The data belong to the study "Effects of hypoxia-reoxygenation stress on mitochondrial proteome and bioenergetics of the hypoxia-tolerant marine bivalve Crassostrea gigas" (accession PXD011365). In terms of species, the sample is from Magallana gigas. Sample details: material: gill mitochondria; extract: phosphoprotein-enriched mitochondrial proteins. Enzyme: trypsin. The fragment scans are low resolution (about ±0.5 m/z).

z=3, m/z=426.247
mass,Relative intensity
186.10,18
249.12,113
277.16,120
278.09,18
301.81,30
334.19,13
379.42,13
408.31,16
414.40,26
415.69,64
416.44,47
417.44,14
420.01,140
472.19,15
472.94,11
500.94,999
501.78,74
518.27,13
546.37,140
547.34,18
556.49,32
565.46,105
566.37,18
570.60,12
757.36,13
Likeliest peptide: FEGIVESLVKR (very high)
Chemical formula: C58H97N15O17
Monoisotopic mass: 1275.7187 Da
Intensity explained: 78%
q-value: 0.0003
Observed mass: 1275.719 Da
What each peak is: y9²⁺ (500.94), b5 (546.37), b2 (277.16), a2 (249.12), y10²⁺ (565.46), y7²⁺ (415.69), y10-H2O²⁺ (556.49), y5²⁺ (301.81), b5 iso1 (547.34)